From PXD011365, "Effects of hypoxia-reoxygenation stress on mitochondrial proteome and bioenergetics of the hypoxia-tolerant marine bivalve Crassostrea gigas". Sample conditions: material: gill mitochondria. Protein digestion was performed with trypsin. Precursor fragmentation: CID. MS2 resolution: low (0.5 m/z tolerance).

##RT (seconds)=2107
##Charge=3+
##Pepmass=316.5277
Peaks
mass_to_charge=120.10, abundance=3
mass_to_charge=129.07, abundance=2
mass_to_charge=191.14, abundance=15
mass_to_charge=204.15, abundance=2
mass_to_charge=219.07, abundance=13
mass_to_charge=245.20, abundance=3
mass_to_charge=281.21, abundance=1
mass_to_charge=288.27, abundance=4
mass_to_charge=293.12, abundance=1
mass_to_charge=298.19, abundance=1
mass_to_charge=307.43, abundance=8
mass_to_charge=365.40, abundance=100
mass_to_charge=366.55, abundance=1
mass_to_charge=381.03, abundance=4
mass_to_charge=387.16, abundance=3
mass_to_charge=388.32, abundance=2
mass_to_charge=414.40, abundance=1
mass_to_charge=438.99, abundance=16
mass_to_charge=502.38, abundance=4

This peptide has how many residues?
Its length is 8 residues.

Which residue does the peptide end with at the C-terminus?
Residue: arginine (R).

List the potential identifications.
1. AFVKDVLR 0.99

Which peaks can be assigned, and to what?
imm F (120.10); a2 (191.14); b2 (219.07); y2 (288.27); y6 2+ (365.40); y7 2+ (438.99); y4 (502.38)

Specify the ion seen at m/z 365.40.
The peak at m/z 365.40 belongs to y6 2+, i.e. the last 6 residues (VKDVLR), charge 2+.

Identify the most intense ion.
What appears at m/z 365.40 is y6 2+, namely the last 6 residues (VKDVLR), charge 2+.